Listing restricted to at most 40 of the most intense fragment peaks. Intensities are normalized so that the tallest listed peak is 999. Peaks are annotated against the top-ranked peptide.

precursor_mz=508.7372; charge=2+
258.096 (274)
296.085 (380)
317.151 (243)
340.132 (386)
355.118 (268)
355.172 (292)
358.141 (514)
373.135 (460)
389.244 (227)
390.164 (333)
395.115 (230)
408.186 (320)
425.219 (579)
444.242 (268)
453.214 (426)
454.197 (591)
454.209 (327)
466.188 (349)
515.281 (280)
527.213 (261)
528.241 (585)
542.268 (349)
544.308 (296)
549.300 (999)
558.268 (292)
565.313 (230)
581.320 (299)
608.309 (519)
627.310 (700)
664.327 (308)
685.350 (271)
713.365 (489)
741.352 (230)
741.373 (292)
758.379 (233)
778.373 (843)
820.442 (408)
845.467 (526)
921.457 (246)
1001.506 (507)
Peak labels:
390.164	y3
358.141	b3
528.241	b5
627.310	b6
741.352	b7
373.135	y3-NH3
340.132	b3-H2O
453.214	b4-H2O
Shortlist:
1. EPMIGVNQE, 98%
Mods: none
Formula: C42H69N11O16S
Precursor error: -4.5 ppm
Cleavages seen: 4 of 8
Protein: Alpha-S1-casein (CSN1S1, P02662)
Location: 148-156
Protein's organism: Bos taurus
Neutral mass: 1015.460 Da
Peptide ends: one end was not made by the enzyme

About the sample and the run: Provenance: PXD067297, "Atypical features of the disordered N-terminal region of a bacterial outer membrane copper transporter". Sample origin: Caulobacter vibrioides NA1000. Recorded for this sample: strain: NA1000; medium: PYE. The proteins were cleaved with trypsin. The peptides were measured on timsTOF Pro.